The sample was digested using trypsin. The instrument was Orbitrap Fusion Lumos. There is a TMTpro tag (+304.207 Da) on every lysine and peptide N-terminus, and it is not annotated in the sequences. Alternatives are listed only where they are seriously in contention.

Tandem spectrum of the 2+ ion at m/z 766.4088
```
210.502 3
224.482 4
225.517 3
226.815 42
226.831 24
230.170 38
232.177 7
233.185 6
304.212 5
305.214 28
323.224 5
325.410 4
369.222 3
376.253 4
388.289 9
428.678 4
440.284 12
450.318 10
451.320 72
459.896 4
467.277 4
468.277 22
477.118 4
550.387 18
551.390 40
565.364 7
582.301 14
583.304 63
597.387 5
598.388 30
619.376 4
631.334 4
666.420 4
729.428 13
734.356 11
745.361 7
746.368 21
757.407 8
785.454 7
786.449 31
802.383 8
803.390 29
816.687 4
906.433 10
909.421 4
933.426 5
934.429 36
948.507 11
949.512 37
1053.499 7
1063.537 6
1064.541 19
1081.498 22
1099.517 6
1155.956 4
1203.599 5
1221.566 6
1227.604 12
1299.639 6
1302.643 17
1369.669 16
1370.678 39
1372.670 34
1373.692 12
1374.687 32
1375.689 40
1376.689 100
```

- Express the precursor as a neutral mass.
  Applying (m/z − 1.00728) × 2 yields 1530.803 Da.

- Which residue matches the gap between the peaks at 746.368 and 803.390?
  gap=57.022; residue=glycine (G); residue mass=57.021

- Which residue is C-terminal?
  Residue: lysine (K).

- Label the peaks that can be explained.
  451.320: y1
583.304: b2
949.512: y5
934.429: b5
786.449: y4
598.388: y2
803.390: b4
305.214: whole tag
468.277: b1
1081.498: b6
746.368: b3
1064.541: y6
729.428: y3
440.284: a1
906.433: a5
757.407: parent-H2O(2+)
1053.499: a6

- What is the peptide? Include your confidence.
  YDYGMFK, confident